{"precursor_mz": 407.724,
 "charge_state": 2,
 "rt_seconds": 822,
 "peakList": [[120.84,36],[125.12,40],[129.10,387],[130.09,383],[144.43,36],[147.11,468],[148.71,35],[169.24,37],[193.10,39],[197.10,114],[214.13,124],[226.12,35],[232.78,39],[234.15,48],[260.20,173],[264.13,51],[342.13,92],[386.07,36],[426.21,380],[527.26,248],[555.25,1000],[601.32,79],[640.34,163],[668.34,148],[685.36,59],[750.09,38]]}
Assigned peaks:
* 147.11 = y1 +K
* 260.20 = y2 +I
* 601.32 = y5 +PDE
* 214.13 = b2 +GR
* 426.21 = b4 +PD
* 555.25 = b5 +E
* 668.34 = b6 +I
* 129.10 = y1-H2O
* 130.09 = y1-NH3
* 197.10 = b2-NH3
* 527.26 = a5
* 640.34 = a6
* 342.13 = internal PDE
Candidate: GRPDEIK
Match confidence: high, 95%
Bonds covered: 4 of 6
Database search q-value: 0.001
Organism: Marchantia polymorpha

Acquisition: The material is from Marchantia polymorpha. The digestion used trypsin. The spectra come from Orbitrap Exploris 480, and fragmentation was by HCD.